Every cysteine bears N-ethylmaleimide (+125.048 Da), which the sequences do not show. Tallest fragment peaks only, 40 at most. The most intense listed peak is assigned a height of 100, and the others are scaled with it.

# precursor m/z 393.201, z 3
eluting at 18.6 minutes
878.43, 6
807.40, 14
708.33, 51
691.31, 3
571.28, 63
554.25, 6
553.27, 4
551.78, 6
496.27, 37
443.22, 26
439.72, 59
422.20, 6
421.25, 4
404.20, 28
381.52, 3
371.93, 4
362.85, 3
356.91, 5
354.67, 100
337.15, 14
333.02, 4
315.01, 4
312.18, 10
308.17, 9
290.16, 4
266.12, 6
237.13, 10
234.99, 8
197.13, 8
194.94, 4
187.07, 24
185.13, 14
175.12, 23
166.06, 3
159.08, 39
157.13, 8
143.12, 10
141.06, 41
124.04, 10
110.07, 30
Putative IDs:
1. GEIAVHQMHR, 99%
PTMs: none
Explained intensity: 81%
Neutral mass: 1176.581 Da
Peak identities:
* 175.12 = y1
* 312.18 = y2
* 443.22 = y3
* 571.28 = y4
* 708.33 = y5
* 354.67 = y5^2+
* 807.40 = y6
* 404.20 = y6^2+
* 878.43 = y7
* 439.72 = y7^2+
* 496.27 = y8^2+
* 187.07 = b2
* 553.27 = y4-H2O
* 554.25 = y4-NH3
* 691.31 = y5-NH3
* 551.78 = y9-H2O^2+
* 159.08 = a2
* 157.13 = int. IA-CO
* 185.13 = int. IA
* 237.13 = int. VH
* 266.12 = int. HQ
* 308.17 = int. AVH
* 421.25 = int. IAVH
* 110.07 = immonium H

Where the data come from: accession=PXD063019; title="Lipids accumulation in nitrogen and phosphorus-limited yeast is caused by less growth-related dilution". The study's record names Yarrowia lipolytica and Rhodotorula toruloides. Conditions of this sample: strain: IFO0880; material: cells; method: label-free data-dependent acquisition, Orbitrap Fusion Lumos. The peptides come from proteins digested with trypsin. For these spectra the fragmentation method was HCD.